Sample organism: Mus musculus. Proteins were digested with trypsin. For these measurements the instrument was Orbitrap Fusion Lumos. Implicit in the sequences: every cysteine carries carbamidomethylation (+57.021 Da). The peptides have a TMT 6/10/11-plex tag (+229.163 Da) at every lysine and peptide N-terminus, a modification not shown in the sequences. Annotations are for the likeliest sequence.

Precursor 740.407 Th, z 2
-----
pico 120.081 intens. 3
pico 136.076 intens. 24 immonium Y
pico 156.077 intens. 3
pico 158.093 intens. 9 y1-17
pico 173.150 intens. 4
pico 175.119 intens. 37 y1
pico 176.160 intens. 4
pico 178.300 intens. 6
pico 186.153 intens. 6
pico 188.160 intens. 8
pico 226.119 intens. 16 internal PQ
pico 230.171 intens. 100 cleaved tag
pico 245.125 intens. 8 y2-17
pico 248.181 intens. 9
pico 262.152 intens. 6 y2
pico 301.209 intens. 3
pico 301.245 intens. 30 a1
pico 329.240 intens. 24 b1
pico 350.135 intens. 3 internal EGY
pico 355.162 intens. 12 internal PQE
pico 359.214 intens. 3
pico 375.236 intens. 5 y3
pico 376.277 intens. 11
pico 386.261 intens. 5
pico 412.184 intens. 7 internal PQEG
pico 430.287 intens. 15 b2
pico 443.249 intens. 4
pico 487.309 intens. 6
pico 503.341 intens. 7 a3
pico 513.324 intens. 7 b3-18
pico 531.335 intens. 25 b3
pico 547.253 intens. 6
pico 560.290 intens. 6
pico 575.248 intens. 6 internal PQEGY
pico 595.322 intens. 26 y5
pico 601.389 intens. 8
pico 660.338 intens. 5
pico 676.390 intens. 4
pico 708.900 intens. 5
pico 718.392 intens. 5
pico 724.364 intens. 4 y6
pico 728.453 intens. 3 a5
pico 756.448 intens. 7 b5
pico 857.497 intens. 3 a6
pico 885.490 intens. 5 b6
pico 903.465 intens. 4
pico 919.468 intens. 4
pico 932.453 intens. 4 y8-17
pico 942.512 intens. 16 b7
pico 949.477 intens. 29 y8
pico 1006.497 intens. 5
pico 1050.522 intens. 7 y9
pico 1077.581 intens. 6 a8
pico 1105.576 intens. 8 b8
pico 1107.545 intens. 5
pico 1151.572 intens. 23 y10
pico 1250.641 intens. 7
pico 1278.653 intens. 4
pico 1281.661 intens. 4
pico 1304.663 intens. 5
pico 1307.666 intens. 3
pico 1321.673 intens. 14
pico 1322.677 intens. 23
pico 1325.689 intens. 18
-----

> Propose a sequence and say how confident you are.
VTTPQEGYISR 99%

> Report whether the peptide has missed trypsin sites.
Zero missed sites.

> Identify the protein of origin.
Protein MON2 homolog (Mon2, Q80TL7), residues 1593 to 1603.